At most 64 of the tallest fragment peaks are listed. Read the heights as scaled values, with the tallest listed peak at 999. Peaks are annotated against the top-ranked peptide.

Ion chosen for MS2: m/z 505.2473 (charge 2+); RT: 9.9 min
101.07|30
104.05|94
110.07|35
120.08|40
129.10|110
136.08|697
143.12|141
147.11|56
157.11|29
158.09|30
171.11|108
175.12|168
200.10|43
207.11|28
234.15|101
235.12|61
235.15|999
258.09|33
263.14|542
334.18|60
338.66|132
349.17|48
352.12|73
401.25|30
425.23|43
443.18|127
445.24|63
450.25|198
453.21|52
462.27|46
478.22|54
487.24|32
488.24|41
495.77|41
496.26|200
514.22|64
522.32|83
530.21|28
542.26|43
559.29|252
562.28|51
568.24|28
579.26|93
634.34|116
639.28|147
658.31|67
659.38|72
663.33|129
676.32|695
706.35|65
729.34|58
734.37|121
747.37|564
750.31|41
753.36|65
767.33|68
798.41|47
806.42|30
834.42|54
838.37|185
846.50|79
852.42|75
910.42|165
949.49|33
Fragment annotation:
| m/z | ion |
|---|---|
| 129.10 | y(1)-H2O |
| 136.08 | immonium Y |
| 147.11 | y(1) |
| 234.15 | y(2) |
| 235.15 | a(2) |
| 263.14 | b(2) |
| 334.18 | b(3) |
| 338.66 | y(6)²⁺ |
| 349.17 | y(3) |
| 443.18 | PTED internal |
| 478.22 | y(4) |
| 530.21 | PTEDS internal |
| 579.26 | y(5) |
| 658.31 | y(6)-H2O |
| 676.32 | y(6) |
| 910.42 | y(8) |
Proposed peptide: VYAPTEDSK (0.99)
PTMs: none; Elemental formula: C44H68N10O17; Calculated mass: 1008.4764 Da; Precursor error: +3.6 ppm; Matched intensity: 49%; Bond coverage: 8 of 8; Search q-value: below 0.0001; Protein: Acetolactate synthase small subunit (ilvN, Q6LZH7); Neutral mass: 1008.480 Da
Probably co-isolated: RVSTDFQR/2 at m/z 504.77, with y(1) 175.12, y(3) 450.25, b(5) 559.29, b(6) 706.35, y(6) 753.36, b(7) 834.42, y(7) 852.42

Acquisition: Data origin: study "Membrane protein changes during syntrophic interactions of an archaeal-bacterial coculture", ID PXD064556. Species in the dataset: Nitratidesulfovibrio vulgaris str. Hildenborough and Methanococcus maripaludis S2. Proteolysis: trypsin. The fragmentation method was HCD, and the measurements were made on Orbitrap Exploris 480.